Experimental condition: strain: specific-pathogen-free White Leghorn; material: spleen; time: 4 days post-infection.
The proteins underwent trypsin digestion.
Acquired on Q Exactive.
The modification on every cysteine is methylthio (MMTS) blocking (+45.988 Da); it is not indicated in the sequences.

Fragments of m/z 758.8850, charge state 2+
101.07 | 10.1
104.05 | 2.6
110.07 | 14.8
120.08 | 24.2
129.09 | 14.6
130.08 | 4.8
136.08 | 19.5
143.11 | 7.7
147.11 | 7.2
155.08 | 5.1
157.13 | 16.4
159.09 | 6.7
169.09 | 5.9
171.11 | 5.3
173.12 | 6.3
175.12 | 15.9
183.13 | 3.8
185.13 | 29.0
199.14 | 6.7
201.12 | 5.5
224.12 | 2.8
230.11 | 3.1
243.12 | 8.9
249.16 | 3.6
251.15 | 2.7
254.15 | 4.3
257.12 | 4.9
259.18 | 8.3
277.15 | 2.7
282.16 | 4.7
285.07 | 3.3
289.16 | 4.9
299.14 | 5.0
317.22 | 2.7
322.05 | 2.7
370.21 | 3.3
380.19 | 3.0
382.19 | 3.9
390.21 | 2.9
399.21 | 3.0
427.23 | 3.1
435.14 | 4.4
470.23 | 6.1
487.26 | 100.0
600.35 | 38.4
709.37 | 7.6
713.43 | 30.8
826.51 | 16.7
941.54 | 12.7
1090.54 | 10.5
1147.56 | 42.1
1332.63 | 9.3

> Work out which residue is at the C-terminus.
Arginine (R)

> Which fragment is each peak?
175.12: y1 +R; 289.16: y3 +GG; 390.21: y4 +T; 487.26: y5 +P; 600.35: y6 +I; 713.43: y7 +I; 826.51: y8 +L; 941.54: y9 +D; 1090.54: y10 +C; 1147.56: y11 +G; 1332.63: y13 +GQ; 185.13: b2 +LA; 370.21: b4 +GQ; 427.23: b5 +G; 470.23: y5-NH3; 257.12: int(AGQ); 322.05: int(GCD); 435.14: int(GCDL); 101.07: immonium Q

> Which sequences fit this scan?
* LAGQGCDLIIPTGGR 99%

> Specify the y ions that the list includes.
y1, y3, y4, y5, y6, y7, y8, y9, y10, y11 and y13.